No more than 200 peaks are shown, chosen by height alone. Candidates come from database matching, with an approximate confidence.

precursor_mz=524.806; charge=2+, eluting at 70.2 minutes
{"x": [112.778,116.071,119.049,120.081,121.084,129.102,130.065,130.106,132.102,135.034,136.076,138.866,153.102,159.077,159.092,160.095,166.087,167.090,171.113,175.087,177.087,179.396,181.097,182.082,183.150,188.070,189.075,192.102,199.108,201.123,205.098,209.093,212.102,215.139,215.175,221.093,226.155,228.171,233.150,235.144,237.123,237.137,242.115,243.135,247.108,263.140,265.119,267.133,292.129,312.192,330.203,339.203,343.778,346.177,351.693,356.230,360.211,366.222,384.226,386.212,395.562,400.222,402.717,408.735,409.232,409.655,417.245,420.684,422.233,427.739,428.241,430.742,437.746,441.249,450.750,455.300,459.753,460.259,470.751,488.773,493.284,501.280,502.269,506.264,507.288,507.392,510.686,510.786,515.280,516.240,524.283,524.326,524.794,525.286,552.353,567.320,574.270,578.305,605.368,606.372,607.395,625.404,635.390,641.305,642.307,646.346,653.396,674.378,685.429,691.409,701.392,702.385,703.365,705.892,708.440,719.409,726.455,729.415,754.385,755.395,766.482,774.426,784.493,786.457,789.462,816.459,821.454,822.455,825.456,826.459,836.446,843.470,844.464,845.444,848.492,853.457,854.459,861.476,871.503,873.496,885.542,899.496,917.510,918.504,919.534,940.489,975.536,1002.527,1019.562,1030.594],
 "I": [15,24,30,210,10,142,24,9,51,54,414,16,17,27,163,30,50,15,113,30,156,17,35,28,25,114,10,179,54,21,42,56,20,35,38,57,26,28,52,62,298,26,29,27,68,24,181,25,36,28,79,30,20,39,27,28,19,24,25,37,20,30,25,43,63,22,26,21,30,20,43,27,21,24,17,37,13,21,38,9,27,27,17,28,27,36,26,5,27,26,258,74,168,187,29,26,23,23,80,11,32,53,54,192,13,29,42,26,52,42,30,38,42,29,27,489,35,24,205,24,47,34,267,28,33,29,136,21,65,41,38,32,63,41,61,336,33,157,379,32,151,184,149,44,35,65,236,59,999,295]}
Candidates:
1. YTVKINPTL, almost certain, 99%
Calculated mass: 1047.5964 Da; Backbone bonds with an ion: 7 of 8; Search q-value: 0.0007; Species: Homo sapiens; Neutral mass: 1047.597 Da
Marked peaks: y1 (132.102), y2 (233.150), y3 (330.203), y6 (685.429), y7 (784.493), y8 (885.542), b2 (265.119), b5 (605.368), b6 (719.409), b6^2+ (360.211), b7 (816.459), b7^2+ (408.735), b8 (917.510), y2-H2O (215.139), y3-H2O (312.192), y7-H2O (766.482), b2-H2O (247.108), b3-H2O (346.177), b6-NH3 (702.385), b6-NH3^2+ (351.693), b7-NH3^2+ (400.222), b8-H2O (899.496), b8-NH3^2+ (450.750), a2 (237.123), internal KIN (356.230), internal VKIN (455.300), immonium Y (136.076), b5 13C (606.372)

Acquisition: In terms of species, the sample is from Homo sapiens. Conditions of this sample: material: primary tumor tissue (colon); clinical group: colorectal adenocarcinoma; extract: HLA class I peptides (W6/32 immunoprecipitation). Which protease was used? None; the peptides were measured undigested. Instrument for these spectra: Orbitrap Ascend.